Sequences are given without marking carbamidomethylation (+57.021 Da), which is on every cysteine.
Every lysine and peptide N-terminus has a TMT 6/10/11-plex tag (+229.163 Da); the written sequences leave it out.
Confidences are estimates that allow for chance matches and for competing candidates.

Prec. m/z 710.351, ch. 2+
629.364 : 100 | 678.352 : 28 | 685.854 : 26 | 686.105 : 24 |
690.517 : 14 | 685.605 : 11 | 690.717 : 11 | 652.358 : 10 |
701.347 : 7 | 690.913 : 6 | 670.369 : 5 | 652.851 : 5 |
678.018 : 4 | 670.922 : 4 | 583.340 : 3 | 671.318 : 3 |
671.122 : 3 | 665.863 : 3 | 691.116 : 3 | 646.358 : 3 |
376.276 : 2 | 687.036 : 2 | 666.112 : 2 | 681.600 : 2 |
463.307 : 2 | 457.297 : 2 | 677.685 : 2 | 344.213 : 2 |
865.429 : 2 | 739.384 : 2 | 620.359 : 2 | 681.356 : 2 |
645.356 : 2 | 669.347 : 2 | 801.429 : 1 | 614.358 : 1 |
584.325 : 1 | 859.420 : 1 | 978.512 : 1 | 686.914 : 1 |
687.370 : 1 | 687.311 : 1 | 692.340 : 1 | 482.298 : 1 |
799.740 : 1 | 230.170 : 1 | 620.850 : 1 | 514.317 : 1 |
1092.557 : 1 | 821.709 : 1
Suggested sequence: NIGS[Phospho]M[Oxidation]ESK
Match probability: 0.90
Chemical formula: C50[13C]8H101N12[15N]2O22PS
Theoretical neutral mass: 1418.6882 Da
Intensity explained: 17%
Observed mass: 1418.687 Da
Annotated peaks: 230.170 tag ion; 344.213 b1; 376.276 y1; 457.297 b2; 463.307 y2; 514.317 b3; 583.340 b4-H3PO4; 678.352 precursor-CH4SO++; 701.347 precursor-H2O++; 739.384 y4; 859.420 b6-H3PO4; 865.429 y6-H3PO4; 978.512 y7-H3PO4

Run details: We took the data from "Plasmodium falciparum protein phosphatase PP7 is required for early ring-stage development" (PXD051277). The sample analysed here came from Plasmodium falciparum 3D7. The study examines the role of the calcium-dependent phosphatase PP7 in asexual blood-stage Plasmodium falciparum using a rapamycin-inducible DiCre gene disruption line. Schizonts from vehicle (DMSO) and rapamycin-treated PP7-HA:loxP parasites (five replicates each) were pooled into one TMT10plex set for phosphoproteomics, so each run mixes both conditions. The sample: strain: 3D7 DiCre PP7-HA:loxP; material: schizonts (saponin-lysed parasite pellet); medium: RPMI 1640 with Albumax II in human erythrocytes; extract: SMOAC phosphopeptide enrichment, basic reversed-phase fractionation; tmt channels: vehicle (DMSO) vs rapamycin-induced PP7 disruption, 5 each; fraction: fraction 4. Enzymatic digestion was performed using trypsin. Recorded with CID fragmentation (instrument: Orbitrap Eclipse).